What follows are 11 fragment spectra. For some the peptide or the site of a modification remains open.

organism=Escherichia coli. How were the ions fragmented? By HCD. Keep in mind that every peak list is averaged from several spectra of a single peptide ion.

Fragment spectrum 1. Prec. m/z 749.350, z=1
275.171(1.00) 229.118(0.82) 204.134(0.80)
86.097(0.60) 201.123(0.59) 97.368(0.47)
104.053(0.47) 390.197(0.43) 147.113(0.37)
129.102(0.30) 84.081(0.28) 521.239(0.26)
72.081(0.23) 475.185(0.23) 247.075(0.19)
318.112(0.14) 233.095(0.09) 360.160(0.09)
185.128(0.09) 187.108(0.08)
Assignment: DIMDAGK
Estimated probability: 0.99
Calculated monoisotopic mass: 748.3425 Da
Fragment assignments: imm(K-NH3) 84.081, imm(L/I) 86.097, imm(M) 104.053, y(1)-H2O 129.102, y(1) 147.113, a(2) 201.123, y(2) 204.134, b(2) 229.118, int. MD 247.075, y(3) 275.171, int. MDA 318.112, b(3) 360.160, y(4) 390.197, b(4) 475.185, y(5) 521.239

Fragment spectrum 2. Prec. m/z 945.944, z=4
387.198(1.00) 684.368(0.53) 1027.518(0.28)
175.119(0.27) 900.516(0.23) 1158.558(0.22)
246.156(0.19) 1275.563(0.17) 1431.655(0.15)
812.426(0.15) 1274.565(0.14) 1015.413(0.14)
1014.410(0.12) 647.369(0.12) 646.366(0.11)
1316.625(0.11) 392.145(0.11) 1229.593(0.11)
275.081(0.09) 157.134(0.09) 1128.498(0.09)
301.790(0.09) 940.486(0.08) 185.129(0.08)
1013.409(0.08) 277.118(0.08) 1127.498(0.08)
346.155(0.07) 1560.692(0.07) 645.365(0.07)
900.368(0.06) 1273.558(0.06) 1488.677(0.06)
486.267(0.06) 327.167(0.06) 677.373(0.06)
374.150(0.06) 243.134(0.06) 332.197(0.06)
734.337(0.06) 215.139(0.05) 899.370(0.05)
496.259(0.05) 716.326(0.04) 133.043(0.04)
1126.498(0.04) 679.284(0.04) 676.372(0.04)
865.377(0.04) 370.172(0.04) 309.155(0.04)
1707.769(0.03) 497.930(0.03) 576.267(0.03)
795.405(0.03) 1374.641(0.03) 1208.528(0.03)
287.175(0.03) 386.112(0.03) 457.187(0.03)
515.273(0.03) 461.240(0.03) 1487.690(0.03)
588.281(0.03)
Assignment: ATIFTTDETQARQMAARLEC[Carbamidomethyl]GGVFINGYC[Carbamidomethyl]ASDAR
Estimated probability: 0.60
Could also be: other, probability 0.40
Fragment assignments: imm(C(cam)) 133.043, y(1) 175.119, y(2) 246.156, y(6) 679.284, y(8) 899.370, y(9) 1013.409, y(10) 1126.498, y(11) 1273.558

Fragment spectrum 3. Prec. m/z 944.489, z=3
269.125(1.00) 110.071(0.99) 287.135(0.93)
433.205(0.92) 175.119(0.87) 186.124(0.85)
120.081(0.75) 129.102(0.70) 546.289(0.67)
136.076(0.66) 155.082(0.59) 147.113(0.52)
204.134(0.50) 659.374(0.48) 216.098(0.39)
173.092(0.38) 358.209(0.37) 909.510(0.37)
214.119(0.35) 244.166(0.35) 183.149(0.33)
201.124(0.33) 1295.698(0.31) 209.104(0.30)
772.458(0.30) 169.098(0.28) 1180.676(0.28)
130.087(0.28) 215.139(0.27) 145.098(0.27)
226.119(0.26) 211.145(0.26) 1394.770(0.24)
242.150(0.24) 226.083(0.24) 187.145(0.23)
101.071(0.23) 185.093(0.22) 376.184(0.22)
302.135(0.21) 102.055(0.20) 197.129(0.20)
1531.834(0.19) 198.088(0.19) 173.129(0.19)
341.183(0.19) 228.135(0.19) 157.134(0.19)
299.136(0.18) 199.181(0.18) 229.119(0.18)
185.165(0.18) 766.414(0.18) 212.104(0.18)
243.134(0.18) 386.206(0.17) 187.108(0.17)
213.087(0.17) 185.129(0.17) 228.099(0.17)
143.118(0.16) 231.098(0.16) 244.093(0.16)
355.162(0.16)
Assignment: ATNVGSTEAALN[Deamidated]GLHVDGTLHLLLGGDGK
Estimated probability: 0.99
Calculated monoisotopic mass: 2830.4461 Da
Fragment assignments: imm(E) 102.055, imm(H) 110.071, y(1)-H2O 129.102, y(1)-NH3 130.087, a(2) 145.098, y(1) 147.113, b(2)-H2O 155.082, int. AL-CO 157.134, b(2) 173.092, int. AL 185.129, y(2)-H2O 186.124, y(2)-NH3 187.108, int. TL-CO 187.145, int. TL-H2O 197.129, int. TN-H2O 198.088, int. LN[Deamidated]-CO 201.124, y(2) 204.134, int. TE-H2O 213.087, int. NV 214.119, int. TL 215.139, int. TN 216.098, int. LGG 228.135, int. LN[Deamidated] 229.119, int. TE 231.098, b(3)-H2O 269.125, b(3) 287.135, y(3)-NH3 302.135, a(4) 358.209, y(4) 376.184, b(4) 386.206, y(5) 433.205, y(6) 546.289, y(7) 659.374, y(15) 2+ 766.414, y(8) 772.458, y(9) 909.510, y(12) 1180.676, y(13) 1295.698, y(14) 1394.770, y(15) 1531.834

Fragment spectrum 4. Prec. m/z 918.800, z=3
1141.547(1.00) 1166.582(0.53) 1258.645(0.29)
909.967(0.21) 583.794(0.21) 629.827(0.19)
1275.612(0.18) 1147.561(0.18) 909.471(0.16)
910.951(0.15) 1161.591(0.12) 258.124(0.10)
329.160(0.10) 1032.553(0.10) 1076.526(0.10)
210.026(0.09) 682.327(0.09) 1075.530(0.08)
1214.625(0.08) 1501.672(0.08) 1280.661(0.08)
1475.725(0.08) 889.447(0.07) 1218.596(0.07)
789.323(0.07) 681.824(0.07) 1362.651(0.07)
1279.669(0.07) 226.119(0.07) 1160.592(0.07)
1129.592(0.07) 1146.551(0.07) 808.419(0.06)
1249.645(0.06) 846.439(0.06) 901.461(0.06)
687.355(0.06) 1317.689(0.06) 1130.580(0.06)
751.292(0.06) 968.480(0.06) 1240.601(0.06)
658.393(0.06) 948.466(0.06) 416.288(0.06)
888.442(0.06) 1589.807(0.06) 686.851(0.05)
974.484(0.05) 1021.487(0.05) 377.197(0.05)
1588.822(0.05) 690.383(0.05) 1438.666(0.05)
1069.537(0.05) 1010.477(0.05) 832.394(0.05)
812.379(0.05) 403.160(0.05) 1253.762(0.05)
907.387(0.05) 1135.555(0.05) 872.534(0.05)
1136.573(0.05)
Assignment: AWAATQSGAFKNEIIPTGGHDADGVLK
Estimated probability: 0.90
Calculated monoisotopic mass: 2753.3773 Da
Fragment assignments: b(2) 258.124, b(3) 329.160, y(4) 416.288, y(12) 2+ 583.794, b(13) 2+ 681.824, b(13) 2+ 13C 682.327, y(10) 968.480, y(11) 1069.537, y(12) 1166.582, y(13) 1279.669, y(13) 13C 1280.661, b(13) 1362.651, b(14) 1475.725, b(15) 1588.822, b(15) 13C 1589.807

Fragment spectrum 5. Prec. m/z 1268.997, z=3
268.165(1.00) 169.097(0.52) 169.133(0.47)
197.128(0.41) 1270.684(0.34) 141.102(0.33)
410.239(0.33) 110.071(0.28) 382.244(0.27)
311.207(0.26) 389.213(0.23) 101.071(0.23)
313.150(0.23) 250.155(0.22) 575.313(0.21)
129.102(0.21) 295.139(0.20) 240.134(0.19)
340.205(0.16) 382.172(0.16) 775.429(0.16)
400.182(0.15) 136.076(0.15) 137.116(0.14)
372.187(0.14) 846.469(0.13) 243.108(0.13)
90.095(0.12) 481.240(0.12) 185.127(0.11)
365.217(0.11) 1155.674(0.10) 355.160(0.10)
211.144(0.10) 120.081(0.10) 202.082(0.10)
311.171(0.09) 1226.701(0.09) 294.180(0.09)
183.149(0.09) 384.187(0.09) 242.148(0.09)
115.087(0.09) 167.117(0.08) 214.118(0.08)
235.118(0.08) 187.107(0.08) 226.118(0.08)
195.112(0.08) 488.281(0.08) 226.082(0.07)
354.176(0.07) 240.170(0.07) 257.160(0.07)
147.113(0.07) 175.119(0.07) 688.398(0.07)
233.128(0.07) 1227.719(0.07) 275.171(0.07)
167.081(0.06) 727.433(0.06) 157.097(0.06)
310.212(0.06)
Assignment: APVAAPSQSVATGAVNEIHTSPYSKDAPLVASLSVNQK
Estimated probability: 0.90
Calculated monoisotopic mass: 3803.9694 Da
Fragment assignments: imm(Q) 101.071, imm(H) 110.071, y(1)-H2O 129.102, imm(Y) 136.076, a(2) 141.102, y(1) 147.113, b(2) 169.097, int. PV-CO 169.133, int. PL-CO 183.149, int. SV 187.107, y(3) 2+ 195.112, int. PV 197.128, int. PL 211.144, int. VN 214.118, int. AAP 240.134, a(3) 240.170, int. VAA 242.148, int. NQ 243.108, b(3)-H2O 250.155, y(2)-H2O 257.160, b(3) 268.165, y(2) 275.171, int. PSQ-H2O 295.139, int. PLV 310.212, int. PSQ 313.150, y(3)-NH3 372.187, a(5) 382.244, int. APSQ 384.187, y(3) 389.213, int. PSQS 400.182, b(5) 410.239, int. EIHT 481.240, y(4) 488.281, y(5) 575.313, y(6) 688.398, y(7) 775.429, y(8) 846.469, y(11) 1155.674, y(12) 1226.701, y(12) 13C 1227.719

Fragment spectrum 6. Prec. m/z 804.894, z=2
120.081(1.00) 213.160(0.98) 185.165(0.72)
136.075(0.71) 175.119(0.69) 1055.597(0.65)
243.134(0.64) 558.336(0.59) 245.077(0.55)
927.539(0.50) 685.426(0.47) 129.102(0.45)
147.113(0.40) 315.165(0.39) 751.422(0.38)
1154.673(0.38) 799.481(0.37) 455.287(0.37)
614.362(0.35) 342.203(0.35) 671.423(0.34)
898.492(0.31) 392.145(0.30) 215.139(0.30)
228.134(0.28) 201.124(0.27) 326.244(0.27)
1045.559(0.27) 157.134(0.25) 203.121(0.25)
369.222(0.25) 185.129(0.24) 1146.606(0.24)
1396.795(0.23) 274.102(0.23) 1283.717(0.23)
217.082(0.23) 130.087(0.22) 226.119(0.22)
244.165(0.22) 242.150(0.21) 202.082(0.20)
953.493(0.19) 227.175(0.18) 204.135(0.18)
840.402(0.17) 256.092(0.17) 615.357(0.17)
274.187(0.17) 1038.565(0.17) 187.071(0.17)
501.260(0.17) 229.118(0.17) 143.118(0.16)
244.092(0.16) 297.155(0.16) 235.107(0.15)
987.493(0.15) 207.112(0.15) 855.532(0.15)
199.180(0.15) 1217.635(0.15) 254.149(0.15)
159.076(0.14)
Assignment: DEFATFFHRPQTL
Estimated probability: 0.98
Calculated monoisotopic mass: 1607.7732 Da
Fragment assignments: imm(F) 120.081, y(2)-H2O 215.139, a(2) 217.082, b(2) 245.077, b(3) 392.145, y(5) 614.362, y(5) 13C 615.357, y(6) 751.422, y(7) 898.492, y(8) 1045.559, y(9) 1146.606, y(10) 1217.635

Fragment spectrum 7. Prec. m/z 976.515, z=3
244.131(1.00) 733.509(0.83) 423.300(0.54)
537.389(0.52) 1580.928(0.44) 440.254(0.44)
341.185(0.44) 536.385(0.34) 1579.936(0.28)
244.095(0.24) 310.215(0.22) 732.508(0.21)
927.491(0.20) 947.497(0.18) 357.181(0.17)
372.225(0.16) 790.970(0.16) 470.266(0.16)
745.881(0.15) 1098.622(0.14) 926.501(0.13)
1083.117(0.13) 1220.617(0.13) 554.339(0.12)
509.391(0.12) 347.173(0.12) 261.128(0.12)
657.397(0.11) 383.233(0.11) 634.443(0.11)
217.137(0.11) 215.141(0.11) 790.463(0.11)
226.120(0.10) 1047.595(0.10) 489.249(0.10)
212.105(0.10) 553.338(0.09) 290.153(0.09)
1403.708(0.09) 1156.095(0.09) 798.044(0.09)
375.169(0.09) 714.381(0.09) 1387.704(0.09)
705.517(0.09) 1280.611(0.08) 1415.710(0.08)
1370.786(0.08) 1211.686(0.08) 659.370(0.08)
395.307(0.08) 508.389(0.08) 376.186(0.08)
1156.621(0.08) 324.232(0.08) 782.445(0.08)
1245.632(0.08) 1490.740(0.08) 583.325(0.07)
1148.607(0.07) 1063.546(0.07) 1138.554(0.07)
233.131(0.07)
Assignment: DAGLMQFAN[Deamidated]GTQIPIGTLGAAISQAKPQK
Estimated probability: 0.90
Calculated monoisotopic mass: 2926.5222 Da
Fragment assignments: b(3) 244.095, b(4) 357.181, y(3) 372.225, y(5)-NH3 554.339, y(16) 2+ 790.463, y(16) 2+ 13C 790.970, y(21) 2+ 1047.595, y(22) 2+ 1083.117, y(11) 1098.622, y(23) 2+ 1156.621, y(12) 1211.686, y(24) 2+ 1220.617, y(16) 1579.936, y(16) 13C 1580.928

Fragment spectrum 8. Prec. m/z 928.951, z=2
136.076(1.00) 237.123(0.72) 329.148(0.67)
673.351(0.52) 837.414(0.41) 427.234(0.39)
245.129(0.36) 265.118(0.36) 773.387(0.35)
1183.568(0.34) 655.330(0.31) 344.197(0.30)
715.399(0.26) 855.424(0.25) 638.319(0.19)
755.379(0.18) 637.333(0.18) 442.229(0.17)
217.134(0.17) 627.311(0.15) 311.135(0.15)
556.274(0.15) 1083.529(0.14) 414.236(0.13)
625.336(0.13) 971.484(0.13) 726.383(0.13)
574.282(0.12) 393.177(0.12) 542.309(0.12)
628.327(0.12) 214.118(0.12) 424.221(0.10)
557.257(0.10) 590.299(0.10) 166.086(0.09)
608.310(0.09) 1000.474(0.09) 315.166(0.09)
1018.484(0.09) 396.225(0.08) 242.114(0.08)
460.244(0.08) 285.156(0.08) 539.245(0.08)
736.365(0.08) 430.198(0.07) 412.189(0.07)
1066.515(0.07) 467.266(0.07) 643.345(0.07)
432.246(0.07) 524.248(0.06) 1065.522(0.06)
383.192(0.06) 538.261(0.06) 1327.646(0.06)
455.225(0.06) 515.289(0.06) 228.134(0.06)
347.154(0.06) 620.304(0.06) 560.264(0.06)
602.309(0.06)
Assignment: ASTSIN[Deamidated]VPDPTPFVTYF
Estimated probability: 0.99
Calculated monoisotopic mass: 1855.8880 Da
Fragment assignments: imm(Y) 136.076, y(1) 166.086, b(3)-H2O 242.114, y(2)-H2O 311.135, y(2) 329.148, int. PFV 344.197, b(4) 347.154, y(3)-H2O 412.189, y(3) 430.198, a(5) 432.246, b(5)-H2O 442.229, b(5) 460.244, b(6)-H2O 557.257, int. PFVTY 608.310, int. PTPFVT 643.345, y(6)-H2O 755.379, y(6) 773.387, y(8) 971.484, b(11)-H2O 1066.515, y(10) 1183.568

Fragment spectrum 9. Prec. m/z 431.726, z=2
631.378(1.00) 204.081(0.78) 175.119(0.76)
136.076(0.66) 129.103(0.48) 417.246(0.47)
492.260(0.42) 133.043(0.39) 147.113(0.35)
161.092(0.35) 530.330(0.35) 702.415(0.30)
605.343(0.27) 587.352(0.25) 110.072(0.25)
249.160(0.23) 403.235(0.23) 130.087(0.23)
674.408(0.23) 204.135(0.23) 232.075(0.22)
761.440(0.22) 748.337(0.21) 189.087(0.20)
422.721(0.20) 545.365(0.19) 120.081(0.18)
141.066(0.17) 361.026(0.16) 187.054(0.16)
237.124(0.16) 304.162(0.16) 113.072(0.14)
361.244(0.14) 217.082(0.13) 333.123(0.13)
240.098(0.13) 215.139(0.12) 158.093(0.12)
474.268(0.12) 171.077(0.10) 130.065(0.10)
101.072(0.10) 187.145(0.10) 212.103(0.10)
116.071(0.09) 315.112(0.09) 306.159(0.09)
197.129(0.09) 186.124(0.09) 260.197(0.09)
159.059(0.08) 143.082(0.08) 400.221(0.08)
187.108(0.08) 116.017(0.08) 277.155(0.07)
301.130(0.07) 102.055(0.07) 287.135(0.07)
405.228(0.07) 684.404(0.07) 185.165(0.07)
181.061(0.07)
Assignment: C[Carbamidomethyl]ATLLER
Estimated probability: 0.99
Calculated monoisotopic mass: 861.4378 Da
Fragment assignments: imm(E) 102.055, a(1) 133.043, y(1)-NH3 158.093, y(1) 175.119, a(2) 204.081, b(2) 232.075, y(2)-NH3 287.135, y(2) 304.162, b(3)-H2O 315.112, b(3) 333.123, y(3)-NH3 400.221, y(3) 417.246, prec-H2O 2+ 422.721, y(4) 530.330, y(5) 631.378, y(6)-H2O 684.404, y(6) 702.415

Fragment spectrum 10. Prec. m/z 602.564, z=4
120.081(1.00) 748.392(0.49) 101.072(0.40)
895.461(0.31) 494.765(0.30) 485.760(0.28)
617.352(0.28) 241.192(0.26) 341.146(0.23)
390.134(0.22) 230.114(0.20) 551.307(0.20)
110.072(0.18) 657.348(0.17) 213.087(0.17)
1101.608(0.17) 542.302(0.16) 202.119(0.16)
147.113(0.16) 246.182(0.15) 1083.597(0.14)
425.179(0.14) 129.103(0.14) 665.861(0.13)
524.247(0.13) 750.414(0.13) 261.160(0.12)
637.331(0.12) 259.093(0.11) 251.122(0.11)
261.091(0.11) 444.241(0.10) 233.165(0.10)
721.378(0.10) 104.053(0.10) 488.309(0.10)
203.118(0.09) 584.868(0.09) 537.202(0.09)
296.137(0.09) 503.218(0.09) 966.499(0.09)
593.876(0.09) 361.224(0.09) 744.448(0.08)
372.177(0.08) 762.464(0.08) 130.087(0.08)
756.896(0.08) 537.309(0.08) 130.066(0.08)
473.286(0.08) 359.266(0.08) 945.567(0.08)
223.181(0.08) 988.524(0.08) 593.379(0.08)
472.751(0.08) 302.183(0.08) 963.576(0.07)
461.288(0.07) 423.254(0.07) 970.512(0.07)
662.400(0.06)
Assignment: ASHEVILHTLPDQAFMEEIVK
Estimated probability: 0.99
Calculated monoisotopic mass: 2406.2253 Da
Fragment assignments: imm(Q) 101.072, imm(M) 104.053, imm(H) 110.072, imm(F) 120.081, y(1)-H2O 129.103, y(1)-NH3 130.087, y(1) 147.113, int. PD 213.087, y(2) 246.182, int. EE 259.093, int. ME 261.091, b(3) 296.137, int. PDQ 341.146, y(3) 359.266, int. EEI 372.177, int. MEE 390.134, b(4) 425.179, b(8) 2+ 444.241, b(9)-H2O 2+ 485.760, y(4) 488.309, b(9) 2+ 494.765, int. MEEI 503.218, b(5) 524.247, int. FMEE 537.202, b(10)-H2O 2+ 542.302, b(10) 2+ 551.307, y(5) 617.352, b(6) 637.331, b(12) 2+ 657.348, b(13) 2+ 721.378, y(6) 748.392, b(7) 750.414, b(14) 2+ 756.896, y(7) 895.461, y(8) 966.499, b(9)-H2O 970.512, b(9) 988.524, b(10)-H2O 1083.597, b(10) 1101.608

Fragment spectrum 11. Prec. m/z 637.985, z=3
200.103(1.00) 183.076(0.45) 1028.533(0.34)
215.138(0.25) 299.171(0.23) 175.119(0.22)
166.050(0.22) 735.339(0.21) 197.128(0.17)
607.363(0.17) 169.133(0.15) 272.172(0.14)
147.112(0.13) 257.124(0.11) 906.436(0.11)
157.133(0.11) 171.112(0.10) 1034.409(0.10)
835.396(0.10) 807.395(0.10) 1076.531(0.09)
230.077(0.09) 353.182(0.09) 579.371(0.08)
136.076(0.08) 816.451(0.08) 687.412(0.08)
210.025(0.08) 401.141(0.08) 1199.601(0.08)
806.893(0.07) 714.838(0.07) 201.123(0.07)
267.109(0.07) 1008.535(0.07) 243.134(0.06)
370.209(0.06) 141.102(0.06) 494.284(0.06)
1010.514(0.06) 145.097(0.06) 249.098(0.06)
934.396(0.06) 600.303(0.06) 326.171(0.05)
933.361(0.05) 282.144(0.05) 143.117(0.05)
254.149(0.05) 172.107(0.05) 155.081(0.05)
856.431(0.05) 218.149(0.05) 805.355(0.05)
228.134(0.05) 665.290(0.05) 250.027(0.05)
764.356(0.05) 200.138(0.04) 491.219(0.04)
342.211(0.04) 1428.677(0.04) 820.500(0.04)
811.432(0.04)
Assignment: AQVAIN[Deamidated]DGNPDEAERLAK
Estimated probability: 0.98
Calculated monoisotopic mass: 1910.9334 Da
Fragment assignments: int. VA-CO 143.117, y(1) 147.112, int. VA 171.112, a(2) 172.107, b(2)-NH3 183.076, b(2) 200.103, y(2)-H2O 200.138, y(2)-NH3 201.123, y(2) 218.149, int. QV 228.134, b(3)-NH3 282.144, b(3) 299.171, a(4) 342.211, b(4)-NH3 353.182, b(4) 370.209, y(11) 2+ 600.303, y(6) 687.412, y(15) 2+ 807.395, y(7) 816.451, y(9)-H2O 1010.514, y(9) 1028.533, y(11) 1199.601